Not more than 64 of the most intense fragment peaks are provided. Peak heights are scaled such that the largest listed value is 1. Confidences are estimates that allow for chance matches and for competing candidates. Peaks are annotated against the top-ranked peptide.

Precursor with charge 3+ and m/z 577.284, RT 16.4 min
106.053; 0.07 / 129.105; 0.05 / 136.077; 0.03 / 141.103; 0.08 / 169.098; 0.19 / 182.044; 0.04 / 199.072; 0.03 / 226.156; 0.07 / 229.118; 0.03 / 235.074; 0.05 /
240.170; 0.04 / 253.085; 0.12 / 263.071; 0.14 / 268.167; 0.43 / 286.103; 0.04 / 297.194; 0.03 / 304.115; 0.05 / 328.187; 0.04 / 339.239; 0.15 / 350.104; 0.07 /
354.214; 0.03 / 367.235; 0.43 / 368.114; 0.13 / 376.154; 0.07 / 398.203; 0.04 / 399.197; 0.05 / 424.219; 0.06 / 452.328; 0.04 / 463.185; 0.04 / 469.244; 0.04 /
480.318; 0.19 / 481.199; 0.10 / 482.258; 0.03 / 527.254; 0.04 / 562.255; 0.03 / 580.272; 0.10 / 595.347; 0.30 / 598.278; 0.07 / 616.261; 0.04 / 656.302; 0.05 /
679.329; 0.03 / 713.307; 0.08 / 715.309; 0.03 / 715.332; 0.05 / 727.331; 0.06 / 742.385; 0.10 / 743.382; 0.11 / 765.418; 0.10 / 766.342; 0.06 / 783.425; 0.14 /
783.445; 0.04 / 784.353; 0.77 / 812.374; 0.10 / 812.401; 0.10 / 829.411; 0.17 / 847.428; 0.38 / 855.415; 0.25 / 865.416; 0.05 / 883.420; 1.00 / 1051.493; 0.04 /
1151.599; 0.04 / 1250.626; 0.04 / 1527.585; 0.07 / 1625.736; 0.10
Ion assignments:
253.09	y_2 +M[Oxidation]S
368.11	y_3 +D
481.20	y_4 +I
580.27	y_5 +V
679.33	y_6 +V
847.43	y_8 +PA
169.10	b_2 +AP
297.19	b_3 +K
354.21	b_4 +G
469.24	b_5 +D
598.28	b_6 +E
727.33	b_7 +E
784.35	b_8 +G
883.42	b_9 +V
235.07	y_2-H2O
304.12	y_3-CH4SO
350.10	y_3-H2O
463.19	y_4-H2O
562.26	y_5-H2O
783.43	y_8-CH4SO
829.41	y_8-H2O
766.34	b_8-H2O
865.42	b_9-H2O
141.10	a_2
226.16	internal-PK
229.12	internal-ID
263.07	internal-DM[Oxidation]
268.17	internal-VPA
328.19	internal-VID
367.24	internal-VPAV
376.15	internal-IDM[Oxidation]
398.20	internal-PKGD
480.32	internal-PAVVI
595.35	internal-PAVVID
Shortlist: {"APKGDEEGVPAVVIDM[Oxidation]S": 0.99}
PTMs: oxidation on M16; Chemical formula: C73H120N18O28S; Intensity explained: 74%; Organism: Homo sapiens; Measured neutral mass: 1728.830 Da; Order not shown by the fragments: A1-P2, P10-A11, M16-S17

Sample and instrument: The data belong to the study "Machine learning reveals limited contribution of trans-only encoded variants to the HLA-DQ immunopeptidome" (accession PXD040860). The biological source of the sample is Homo sapiens. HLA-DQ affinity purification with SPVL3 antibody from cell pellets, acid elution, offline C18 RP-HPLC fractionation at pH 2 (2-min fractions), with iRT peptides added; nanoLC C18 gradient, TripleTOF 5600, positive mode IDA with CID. The sample: run type: fraction series; strain: IHW09090; material: HLA-homozygous B lymphoblastoid cells; medium: RPMI with 15% fetal bovine serum and sodium pyruvate; extract: HLA-DQ-bound peptides (SPVL3 antibody affinity eluate); fraction: RP-HPLC fraction 22. Proteolytic digestion was not part of the sample preparation. The measurements were made on TripleTOF 5600.